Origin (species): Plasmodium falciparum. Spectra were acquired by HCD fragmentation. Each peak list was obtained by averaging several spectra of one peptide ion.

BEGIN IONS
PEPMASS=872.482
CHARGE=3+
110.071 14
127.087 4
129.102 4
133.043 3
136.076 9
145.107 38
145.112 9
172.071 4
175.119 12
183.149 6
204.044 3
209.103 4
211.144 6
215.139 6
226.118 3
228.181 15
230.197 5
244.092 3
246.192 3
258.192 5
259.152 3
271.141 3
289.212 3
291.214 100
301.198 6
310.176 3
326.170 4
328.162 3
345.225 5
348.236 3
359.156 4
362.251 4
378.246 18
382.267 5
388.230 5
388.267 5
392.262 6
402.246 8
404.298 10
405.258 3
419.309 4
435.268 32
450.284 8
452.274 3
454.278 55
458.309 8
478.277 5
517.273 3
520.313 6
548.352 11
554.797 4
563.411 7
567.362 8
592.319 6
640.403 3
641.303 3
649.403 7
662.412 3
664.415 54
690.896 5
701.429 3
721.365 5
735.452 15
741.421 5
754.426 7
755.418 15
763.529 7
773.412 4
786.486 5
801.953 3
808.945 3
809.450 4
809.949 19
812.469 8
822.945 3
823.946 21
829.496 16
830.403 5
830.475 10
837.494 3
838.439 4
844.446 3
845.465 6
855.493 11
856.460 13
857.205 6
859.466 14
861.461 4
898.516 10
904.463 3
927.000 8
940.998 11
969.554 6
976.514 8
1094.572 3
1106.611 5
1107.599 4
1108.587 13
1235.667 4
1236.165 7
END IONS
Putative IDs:
  (itraq4)-LGYNEK(itraq4)DK(itraq4)EHAYAPIYK(itraq4), probability 0.99
Modifications: an iTRAQ 4-plex tag on the N-terminus, an iTRAQ 4-plex tag on K6, an iTRAQ 4-plex tag on K8 and an iTRAQ 4-plex tag on K17; Calculated monoisotopic mass: 2614.4242 Da
Marked peaks: immonium H = 110.071, immonium Y = 136.076, cleaved tag = 145.107, internal PI-CO = 183.149, internal HA = 209.103, internal PI = 211.144, a1 = 230.197, internal NE = 244.092, b1 = 258.192, y1 = 291.214, internal K(itraq4)D = 388.230, internal EK(itraq4) = 402.246, a3 = 450.284, y2 = 454.278, b3 = 478.277, internal EK(itraq4)D = 517.273, b7++ = 554.797, y3 = 567.362, b4 = 592.319, y4 = 664.415, b8++ = 690.896, b5 = 721.365, y5 = 735.452, y10++ = 754.426, b9++ = 755.418, b10++ = 823.946, b11++ = 859.466, y6 = 898.516, b12++ = 940.998, y7 = 969.554, b13++ = 976.514, y8 = 1106.611, y8 M+1 = 1107.599, b7 = 1108.587